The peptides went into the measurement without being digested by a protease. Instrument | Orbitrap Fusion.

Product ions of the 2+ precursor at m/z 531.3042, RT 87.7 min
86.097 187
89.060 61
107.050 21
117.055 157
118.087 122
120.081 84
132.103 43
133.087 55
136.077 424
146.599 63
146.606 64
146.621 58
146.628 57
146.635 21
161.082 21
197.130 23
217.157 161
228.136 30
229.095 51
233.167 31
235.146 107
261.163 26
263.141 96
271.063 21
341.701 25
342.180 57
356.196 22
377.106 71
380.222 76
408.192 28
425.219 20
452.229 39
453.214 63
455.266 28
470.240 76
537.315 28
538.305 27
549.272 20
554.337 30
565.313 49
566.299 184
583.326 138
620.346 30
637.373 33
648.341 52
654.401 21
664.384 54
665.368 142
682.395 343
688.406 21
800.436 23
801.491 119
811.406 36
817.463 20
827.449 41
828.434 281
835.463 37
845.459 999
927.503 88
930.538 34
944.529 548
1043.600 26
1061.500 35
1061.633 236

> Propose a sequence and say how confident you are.
QLNNLVYVV (very strong)

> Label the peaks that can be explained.
845.459 b7
944.529 b8
136.077 imm Y
682.395 b6
828.434 b7-NH3
86.097 imm L/I
566.299 b5-NH3
217.157 y2
665.368 b6-NH3
583.326 b5
118.087 y1
235.146 VY-CO internal
263.141 VY internal
927.503 b8-NH3
470.240 b4
380.222 y3
453.214 b4-NH3
342.180 LNN internal
664.384 b6-H2O
229.095 NN internal
565.313 b5-H2O
827.449 b7-H2O
452.229 b4-H2O
228.136 LN internal
455.266 LNNL internal
356.196 b3
654.401 a6
817.463 a7

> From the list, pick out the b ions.
b3, b4, b5, b6, b7 and b8.

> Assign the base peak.
m/z 845.459 is b7: the first 7 residues (QLNNLVY), charge 1+.

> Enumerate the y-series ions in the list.
y1, y2 and y3.